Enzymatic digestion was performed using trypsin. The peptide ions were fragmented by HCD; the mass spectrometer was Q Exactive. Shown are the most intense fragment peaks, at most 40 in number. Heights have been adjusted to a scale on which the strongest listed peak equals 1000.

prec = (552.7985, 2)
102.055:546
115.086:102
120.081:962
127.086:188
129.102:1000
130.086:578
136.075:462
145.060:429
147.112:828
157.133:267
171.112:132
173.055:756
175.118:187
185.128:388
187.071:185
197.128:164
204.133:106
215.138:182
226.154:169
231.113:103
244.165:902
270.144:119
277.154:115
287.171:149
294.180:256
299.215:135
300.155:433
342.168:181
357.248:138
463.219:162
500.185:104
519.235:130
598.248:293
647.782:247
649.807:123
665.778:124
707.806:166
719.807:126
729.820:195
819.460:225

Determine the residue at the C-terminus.
K, lysine.

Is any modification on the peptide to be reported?
Yes, list carbamylation on the N-terminus.

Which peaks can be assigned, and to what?
147.112: y1 +K; 244.165: y2 +P; 357.248: y3 +L; 819.460: y7; 173.055: b1 +(carb)-E; 129.102: y1-H2O; 130.086: y1-NH3; 226.154: y2-H2O; 145.060: a1; 300.155: internal IGE; 463.219: internal GELY; 102.055: E immonium; 136.075: Y immonium

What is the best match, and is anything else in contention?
{"(carb)-EIGELYLPK": "90%"}